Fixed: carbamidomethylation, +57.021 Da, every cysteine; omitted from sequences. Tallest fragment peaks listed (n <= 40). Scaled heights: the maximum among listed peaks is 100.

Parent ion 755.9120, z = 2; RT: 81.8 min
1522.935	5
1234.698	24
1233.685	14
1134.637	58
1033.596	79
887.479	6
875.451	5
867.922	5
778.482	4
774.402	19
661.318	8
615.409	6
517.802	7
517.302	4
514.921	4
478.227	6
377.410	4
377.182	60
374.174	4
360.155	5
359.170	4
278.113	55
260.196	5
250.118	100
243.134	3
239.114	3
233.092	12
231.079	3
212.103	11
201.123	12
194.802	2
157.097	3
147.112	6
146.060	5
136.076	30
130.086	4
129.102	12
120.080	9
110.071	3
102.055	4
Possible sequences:
1) NYVTPSAYLELLK (99%)
Mods: none
Precursor mass error: +1.0 ppm
Backbone bonds with an ion: 7 of 12
Order not fixed by the main ion series: N1-Y2, P5-A7, L9-L11
Peak assignments: 250.118: a2; 1033.596: y9; 377.182: b3; 1134.637: y10; 278.113: b2; 136.076: Imm-Y; 1233.685: y11; 129.102: y1-18; 201.123: int VT; 661.318: int PSAYLE; 478.227: b4; 615.409: y5; 147.112: y1; 360.155: b3-17; 260.196: y2; 517.302: y9^2+; 359.170: b3-18; 130.086: y1-17; 102.055: Imm-E; 778.482: y6; 243.134: int LE

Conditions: The sample derives from Drosophila melanogaster. Experimental condition: strain: w1118; material: sperm from seminal vesicles; time: 7 days old; medium: cornmeal medium. Proteolysis: trypsin. Acquired on Q Exactive.